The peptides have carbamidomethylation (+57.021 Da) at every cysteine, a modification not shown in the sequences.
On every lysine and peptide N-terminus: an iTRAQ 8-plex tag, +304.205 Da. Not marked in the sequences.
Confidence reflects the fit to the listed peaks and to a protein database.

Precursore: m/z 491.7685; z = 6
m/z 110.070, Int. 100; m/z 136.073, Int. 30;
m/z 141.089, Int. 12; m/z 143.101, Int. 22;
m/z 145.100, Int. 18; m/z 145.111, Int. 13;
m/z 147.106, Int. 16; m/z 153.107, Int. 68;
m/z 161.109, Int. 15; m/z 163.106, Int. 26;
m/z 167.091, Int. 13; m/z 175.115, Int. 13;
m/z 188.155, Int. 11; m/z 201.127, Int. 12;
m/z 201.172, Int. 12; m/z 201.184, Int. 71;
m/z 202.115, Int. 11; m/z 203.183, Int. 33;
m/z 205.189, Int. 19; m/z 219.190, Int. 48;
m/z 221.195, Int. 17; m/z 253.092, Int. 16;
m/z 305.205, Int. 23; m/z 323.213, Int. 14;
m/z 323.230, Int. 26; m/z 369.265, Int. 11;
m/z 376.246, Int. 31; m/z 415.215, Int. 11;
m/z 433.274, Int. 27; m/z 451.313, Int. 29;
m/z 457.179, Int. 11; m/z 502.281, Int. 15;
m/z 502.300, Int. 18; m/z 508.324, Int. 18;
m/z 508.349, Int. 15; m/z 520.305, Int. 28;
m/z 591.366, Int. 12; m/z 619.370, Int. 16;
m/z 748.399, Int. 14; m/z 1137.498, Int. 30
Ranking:
1. AGSVEPAHHHTFGHDLVVIEGK - 0.90
Bond coverage: 7 of 21
Precursor neutral mass: 2944.567 Da
Peaks accounted for:
m/z 110.070, Int. 100 [Imm-H]; m/z 136.073, Int. 30 [?];
m/z 141.089, Int. 12 [?]; m/z 143.101, Int. 22 [?];
m/z 145.100, Int. 18 [?]; m/z 145.111, Int. 13 [?];
m/z 147.106, Int. 16 [?]; m/z 153.107, Int. 68 [?];
m/z 161.109, Int. 15 [?]; m/z 163.106, Int. 26 [?];
m/z 167.091, Int. 13 [?]; m/z 175.115, Int. 13 [?];
m/z 188.155, Int. 11 [?]; m/z 201.127, Int. 12 [?];
m/z 201.172, Int. 12 [?]; m/z 201.184, Int. 71 [?];
m/z 202.115, Int. 11 [?]; m/z 203.183, Int. 33 [?];
m/z 205.189, Int. 19 [?]; m/z 219.190, Int. 48 [?];
m/z 221.195, Int. 17 [?]; m/z 253.092, Int. 16 [?];
m/z 305.205, Int. 23 [?]; m/z 323.213, Int. 14 [?];
m/z 323.230, Int. 26 [?]; m/z 369.265, Int. 11 [?];
m/z 376.246, Int. 31 [b1]; m/z 415.215, Int. 11 [?];
m/z 433.274, Int. 27 [b2]; m/z 451.313, Int. 29 [y1];
m/z 457.179, Int. 11 [int. FGHD]; m/z 502.281, Int. 15 [?];
m/z 502.300, Int. 18 [b3-18]; m/z 508.324, Int. 18 [?];
m/z 508.349, Int. 15 [y2]; m/z 520.305, Int. 28 [b3];
m/z 591.366, Int. 12 [?]; m/z 619.370, Int. 16 [b4];
m/z 748.399, Int. 14 [b5]; m/z 1137.498, Int. 30 [?]

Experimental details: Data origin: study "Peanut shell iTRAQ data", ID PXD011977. Sample source (organism): Arachis hypogaea. The sample: run type: fraction series; material: shell; extract: high-pH reversed-phase peptide fraction; itraq channels: mixed treatment conditions. Protein cleavage by trypsin. Recorded on TripleTOF 5600.